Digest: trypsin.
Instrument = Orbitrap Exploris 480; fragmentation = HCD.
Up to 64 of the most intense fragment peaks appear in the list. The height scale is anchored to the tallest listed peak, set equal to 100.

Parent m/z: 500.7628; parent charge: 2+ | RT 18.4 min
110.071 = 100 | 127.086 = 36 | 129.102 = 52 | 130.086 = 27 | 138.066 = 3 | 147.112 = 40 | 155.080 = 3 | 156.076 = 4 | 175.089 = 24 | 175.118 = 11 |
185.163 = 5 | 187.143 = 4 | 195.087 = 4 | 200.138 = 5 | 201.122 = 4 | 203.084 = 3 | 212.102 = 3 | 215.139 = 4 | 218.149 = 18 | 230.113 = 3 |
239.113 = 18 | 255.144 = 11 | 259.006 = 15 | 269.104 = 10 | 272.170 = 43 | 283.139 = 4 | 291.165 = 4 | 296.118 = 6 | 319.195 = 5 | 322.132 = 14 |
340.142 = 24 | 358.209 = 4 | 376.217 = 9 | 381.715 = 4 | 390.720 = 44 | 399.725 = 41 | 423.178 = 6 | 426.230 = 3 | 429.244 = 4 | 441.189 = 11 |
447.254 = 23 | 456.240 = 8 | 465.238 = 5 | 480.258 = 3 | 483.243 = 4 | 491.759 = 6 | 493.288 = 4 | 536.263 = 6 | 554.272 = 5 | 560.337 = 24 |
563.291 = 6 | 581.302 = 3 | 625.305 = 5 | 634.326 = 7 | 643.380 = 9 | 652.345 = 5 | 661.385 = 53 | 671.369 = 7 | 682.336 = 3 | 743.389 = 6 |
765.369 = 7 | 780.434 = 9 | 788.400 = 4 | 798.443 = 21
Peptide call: AMHTIAGTAK
Certainty: 0.99
Formula: C42H73N13O13S
Precursor error: -6.1 ppm
Bond coverage: 8 of 9
Termini: one end was not made by the enzyme
Fragment assignments: 147.112 y1, 218.149 y2, 319.195 y3, 376.217 y4, 447.254 y5, 560.337 y6, 661.385 y7, 798.443 y8, 399.725 y8(2+), 203.084 b2, 340.142 b3, 441.189 b4, 554.272 b5, 625.305 b6, 682.336 b7, 129.102 y1-H2O, 130.086 y1-NH3, 200.138 y2-H2O, 201.122 y2-NH3, 358.209 y4-H2O, 429.244 y5-H2O, 643.380 y7-H2O, 780.434 y8-H2O, 390.720 y8-H2O(2+), 456.240 y9-H2O(2+), 322.132 b3-H2O, 423.178 b4-H2O, 536.263 b5-H2O, 765.369 b8-H2O, 175.089 a2, 491.759 prec-H2O(2+), 187.143 int TI-CO, 212.102 int AGT-H2O, 215.139 int TI, 230.113 int AGT, 239.113 int HT, 269.104 int MH, 110.071 immonium H